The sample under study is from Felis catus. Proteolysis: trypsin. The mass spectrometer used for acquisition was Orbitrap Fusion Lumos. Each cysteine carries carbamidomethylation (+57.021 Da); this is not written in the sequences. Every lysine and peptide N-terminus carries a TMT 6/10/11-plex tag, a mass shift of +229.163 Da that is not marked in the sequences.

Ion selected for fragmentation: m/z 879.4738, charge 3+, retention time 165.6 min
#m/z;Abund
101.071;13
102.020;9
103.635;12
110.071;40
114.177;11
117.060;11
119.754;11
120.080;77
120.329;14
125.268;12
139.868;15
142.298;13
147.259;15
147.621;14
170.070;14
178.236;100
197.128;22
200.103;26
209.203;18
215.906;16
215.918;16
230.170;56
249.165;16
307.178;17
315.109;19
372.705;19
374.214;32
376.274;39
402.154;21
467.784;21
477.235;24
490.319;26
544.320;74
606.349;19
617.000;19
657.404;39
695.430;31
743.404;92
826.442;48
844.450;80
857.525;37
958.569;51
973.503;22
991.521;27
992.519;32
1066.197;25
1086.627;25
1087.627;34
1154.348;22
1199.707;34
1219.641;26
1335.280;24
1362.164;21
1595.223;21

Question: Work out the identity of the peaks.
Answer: [(374.21, "y_3 +AQR"), (544.32, "y_5 +GL"), (657.40, "y_6 +L"), (857.53, "y_8 +SI"), (958.57, "y_9 +T"), (1086.63, "y_10 +Q"), (1199.71, "y_11 +L"), (743.40, "b_4"), (844.45, "b_5 +T"), (991.52, "b_6 +F"), (1219.64, "b_8 +LD"), (826.44, "b_5-H2O"), (973.50, "b_6-H2O"), (200.10, "int(AQ)"), (477.24, "int(TFLD)"), (101.07, "imm. Q"), (120.08, "imm. F"), (230.17, "tag ion"), (992.52, "b_6 iso1")]

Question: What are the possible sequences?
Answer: NNWVTFLDAM[Oxidation]LQTSILGLAQR (prob. 99%)